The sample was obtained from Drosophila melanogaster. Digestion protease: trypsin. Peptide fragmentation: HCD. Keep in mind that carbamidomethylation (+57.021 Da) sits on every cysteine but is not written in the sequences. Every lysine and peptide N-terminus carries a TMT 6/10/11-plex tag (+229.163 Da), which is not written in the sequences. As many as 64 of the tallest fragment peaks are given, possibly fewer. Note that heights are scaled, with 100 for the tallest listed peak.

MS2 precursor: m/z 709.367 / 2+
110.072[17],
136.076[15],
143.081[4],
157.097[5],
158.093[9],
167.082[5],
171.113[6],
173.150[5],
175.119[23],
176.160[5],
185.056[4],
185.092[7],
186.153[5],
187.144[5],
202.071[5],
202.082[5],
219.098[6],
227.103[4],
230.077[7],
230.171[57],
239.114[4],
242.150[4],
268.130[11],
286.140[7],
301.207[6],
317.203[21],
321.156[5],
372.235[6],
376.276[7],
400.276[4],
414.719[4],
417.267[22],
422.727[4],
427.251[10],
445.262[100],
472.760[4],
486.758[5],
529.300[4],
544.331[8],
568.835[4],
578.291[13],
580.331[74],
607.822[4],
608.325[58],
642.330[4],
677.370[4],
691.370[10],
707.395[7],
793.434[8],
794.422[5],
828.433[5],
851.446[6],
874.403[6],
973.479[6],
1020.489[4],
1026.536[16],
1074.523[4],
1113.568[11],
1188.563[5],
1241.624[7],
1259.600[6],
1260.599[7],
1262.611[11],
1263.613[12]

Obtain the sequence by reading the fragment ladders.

For precursor m/z 709.367 and charge 2+: neutral mass 1416.719 Da.

y ladder, starting at 19.018 for water plus a proton, read from the C-terminus:
y1 175.119: +156.101 = R
y(n) 874.403: +699.284 = residues not identified by this step
y(n) 973.479: +99.076 = V
y(n) 1074.523: +101.044 = T
Last y ion to whole peptide (MH+): 343.20 = N with the terminal +229.16

The b series is read from the N-terminus and starts from a proton (1.007):
b2 445.262: +444.255 = a gap consistent with N + T, or Q + S, after taking off the terminal +229.16
b3 544.331: +99.069 = V
b4 707.395: +163.064 = Y
b5 794.422: +87.027 = S
b6 851.446: +57.024 = G

Between the cleavages of b 851.446 and y 175.119, by the precursor mass: 392.17 = residues not identified by this step

Together the steps give NTVYSG(392.17 Da)R, with each open stretch written as its mass.

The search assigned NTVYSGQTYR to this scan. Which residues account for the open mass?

QTY weighs 392.170, for the gap of 392.17.
The peptide's calculated mass is 1416.720 Da.

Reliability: 99%
Ions assigned: 175.119 y1, 874.403 y7, 973.479 y8, 1074.523 y9, 445.262 b2, 544.331 b3, 707.395 b4, 794.422 b5, 851.446 b6, 158.093 y1-NH3, 321.156 y2-NH3, 427.251 b2-H2O, 417.267 a2, 136.076 Y immonium, 230.171 cleaved tag